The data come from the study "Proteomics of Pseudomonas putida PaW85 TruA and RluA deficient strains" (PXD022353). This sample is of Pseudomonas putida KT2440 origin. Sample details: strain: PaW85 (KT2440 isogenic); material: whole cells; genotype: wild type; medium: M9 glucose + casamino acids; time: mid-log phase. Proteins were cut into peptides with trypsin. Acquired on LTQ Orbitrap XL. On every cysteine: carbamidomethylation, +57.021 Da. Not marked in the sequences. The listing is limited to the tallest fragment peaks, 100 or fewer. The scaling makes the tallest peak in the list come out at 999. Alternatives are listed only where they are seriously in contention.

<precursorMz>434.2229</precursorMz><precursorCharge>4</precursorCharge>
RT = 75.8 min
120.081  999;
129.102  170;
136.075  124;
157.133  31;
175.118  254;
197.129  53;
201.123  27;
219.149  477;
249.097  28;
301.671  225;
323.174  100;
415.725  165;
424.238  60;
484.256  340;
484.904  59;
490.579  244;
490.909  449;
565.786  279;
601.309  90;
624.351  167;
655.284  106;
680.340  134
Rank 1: FVQGTAYHIDEAARR, 99%
Mods: none; Formula: C76H116N24O23; Precursor mass error: -1.2 ppm; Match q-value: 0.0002; Source protein: Pyridine nucleotide-disulphide oxidoreductase family protein (PP_2867, Q88IY2); Residues: 72-86
Annotated peaks: 175.118 [y1], 301.671 [y5(2+)], 415.725 [y7(2+)], 484.256 [y8(2+)], 323.174 [y8(3+)], 565.786 [y9(2+)], 601.309 [y10(2+)], 680.340 [y12(2+)], 219.149 [a2], 120.081 [F immonium], 136.075 [Y immonium]